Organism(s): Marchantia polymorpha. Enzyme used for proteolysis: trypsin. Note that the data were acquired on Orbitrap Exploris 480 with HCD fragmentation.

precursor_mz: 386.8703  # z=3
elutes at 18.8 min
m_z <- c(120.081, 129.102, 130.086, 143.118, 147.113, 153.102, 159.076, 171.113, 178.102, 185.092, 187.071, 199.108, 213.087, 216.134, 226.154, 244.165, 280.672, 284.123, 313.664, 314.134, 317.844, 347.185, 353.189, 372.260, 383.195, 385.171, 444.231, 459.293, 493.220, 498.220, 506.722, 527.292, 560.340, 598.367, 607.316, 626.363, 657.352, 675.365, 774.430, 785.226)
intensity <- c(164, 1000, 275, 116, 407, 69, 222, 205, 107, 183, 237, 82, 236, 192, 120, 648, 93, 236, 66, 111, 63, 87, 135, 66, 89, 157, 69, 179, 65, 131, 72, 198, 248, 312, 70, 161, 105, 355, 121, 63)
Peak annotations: 147.113 y1+ +K, 244.165 y2+ +P, 372.260 y3+ +K, 459.293 y4+ +S, 560.340 y5+ +T, 280.672 y5++, 675.365 y6+ +D, 774.430 y7+ +V, 353.189 y10+++ +PDA, 199.108 b2+ +TP, 314.134 b3+ +D, 385.171 b4+ +A, 129.102 y1-H2O+, 130.086 y1-NH3+, 226.154 y2-H2O+, 657.352 y6-H2O+, 171.113 a2+, 159.076 internal DA-CO, 185.092 internal PD-CO, 187.071 internal DA, 213.087 internal PD, 216.134 internal SK, 284.123 internal PDA, 383.195 internal PDAV, 498.220 internal PDAVD
Proposed sequence: TPDAVDTSKPK [firm, 99%]
Mods: none
Elemental formula: C49H83N13O19
Precursor error: -3.2 ppm
Intensity explained: 78%
Cleavages seen: 10 of 10
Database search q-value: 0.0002
Order taken from the database: none